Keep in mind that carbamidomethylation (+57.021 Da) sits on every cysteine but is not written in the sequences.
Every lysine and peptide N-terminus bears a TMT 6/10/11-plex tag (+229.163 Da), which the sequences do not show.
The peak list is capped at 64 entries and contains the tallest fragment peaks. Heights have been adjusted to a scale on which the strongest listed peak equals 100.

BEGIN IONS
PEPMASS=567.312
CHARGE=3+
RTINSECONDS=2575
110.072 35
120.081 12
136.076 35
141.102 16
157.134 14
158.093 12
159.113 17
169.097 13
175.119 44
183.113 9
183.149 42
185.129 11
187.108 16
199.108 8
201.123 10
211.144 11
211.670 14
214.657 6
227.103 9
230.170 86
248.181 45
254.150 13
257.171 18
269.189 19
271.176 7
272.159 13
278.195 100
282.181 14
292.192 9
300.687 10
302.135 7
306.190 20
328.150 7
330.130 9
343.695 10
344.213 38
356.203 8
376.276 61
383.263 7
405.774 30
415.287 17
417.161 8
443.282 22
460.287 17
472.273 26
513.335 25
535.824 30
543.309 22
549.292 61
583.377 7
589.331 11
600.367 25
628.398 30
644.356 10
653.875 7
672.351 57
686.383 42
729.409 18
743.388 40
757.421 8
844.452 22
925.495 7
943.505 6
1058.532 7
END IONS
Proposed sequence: NQAEALSAPETALR
Confidence: 99%
Also possible: none
Molecular formula: C69[13C]4H123N20[15N]O25; Monoisotopic mass: 1698.9104 Da; Explained intensity: 36%; Backbone bonds with an ion: 11 of 13; Source protein: SqdB (sqdB, Q54734); Taxon: Synechococcus elongatus; Residues the ladder does not order: T11-L13
Marked peaks: 175.119 = y1, 460.287 = y4, 589.331 = y5, 686.383 = y6, 343.695 = y6++, 757.421 = y7, 844.452 = y8, 344.213 = b1, 472.273 = b2, 543.309 = b3, 672.351 = b4, 743.388 = b5, 943.505 = b7, 158.093 = y1-NH3, 271.176 = y2-NH3, 925.495 = b7-H2O, 644.356 = a4, 254.150 = ALS-H2O internal, 272.159 = ALS internal, 302.135 = ETA internal, 328.150 = PET internal, 230.170 = whole tag

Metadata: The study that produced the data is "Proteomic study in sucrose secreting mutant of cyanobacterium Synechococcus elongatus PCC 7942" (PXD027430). The sample was prepared from Synechococcus elongatus PCC 7942 = FACHB-805. Experimental condition: strain: PCC 7942. Digestion enzyme: trypsin. The data come from Q Exactive HF.